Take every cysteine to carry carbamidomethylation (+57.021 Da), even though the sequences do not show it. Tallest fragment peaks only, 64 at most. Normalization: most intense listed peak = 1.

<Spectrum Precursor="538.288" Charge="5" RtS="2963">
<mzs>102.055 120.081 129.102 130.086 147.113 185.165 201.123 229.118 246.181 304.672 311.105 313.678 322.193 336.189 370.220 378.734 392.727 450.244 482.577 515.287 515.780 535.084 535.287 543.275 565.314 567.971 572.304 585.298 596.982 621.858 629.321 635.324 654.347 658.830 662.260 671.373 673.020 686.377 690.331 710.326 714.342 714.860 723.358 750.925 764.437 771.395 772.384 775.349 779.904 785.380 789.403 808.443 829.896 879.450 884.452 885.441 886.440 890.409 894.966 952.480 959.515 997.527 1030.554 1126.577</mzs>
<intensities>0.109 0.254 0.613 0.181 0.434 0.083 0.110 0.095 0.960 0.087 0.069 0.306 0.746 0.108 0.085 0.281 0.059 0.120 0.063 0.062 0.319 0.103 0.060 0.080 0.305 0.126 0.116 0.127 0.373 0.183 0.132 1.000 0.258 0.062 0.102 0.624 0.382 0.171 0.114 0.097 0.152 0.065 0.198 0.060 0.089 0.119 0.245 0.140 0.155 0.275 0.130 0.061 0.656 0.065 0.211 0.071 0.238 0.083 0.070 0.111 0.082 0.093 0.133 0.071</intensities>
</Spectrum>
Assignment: KKEEGVIDSSDKEIVAEAERLDVK
Confidence: confident, 99%
Modifications: none; Chemical formula: C114H195N31O43; Protein match: Eukaryotic translation initiation factor 5 (EIF5, P55010); Protein positions: 250-273; Measured neutral mass: 2686.404 Da
Annotated peaks: 102.06 is Imm-E, 129.10 is b_2(2+), 130.09 is y_1-NH3, 147.11 is y_1, 201.12 is ID-CO internal, 229.12 is ID internal, 246.18 is y_2, 336.19 is b_6(2+), 450.24 is b_8(2+), 482.58 is b_13(3+), 515.29 is b_4, 515.78 is y_9(2+), 565.31 is y_10(2+), 567.97 is y_15(3+), 572.30 is b_5, 596.98 is y_16(3+), 621.86 is y_11(2+), 635.32 is y_17(3+), 654.35 is b_6-NH3, 671.37 is b_6, 673.02 is y_18(3+), 686.38 is y_12(2+), 723.36 is b_13(2+), 771.40 is b_14-NH3(2+), 779.90 is b_14(2+), 894.97 is y_16(2+), 952.48 is y_17(2+), 959.52 is y_8, 1030.55 is y_9

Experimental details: The material is from Homo sapiens. Peptides were produced with trypsin as the protease. The method of fragmentation was HCD.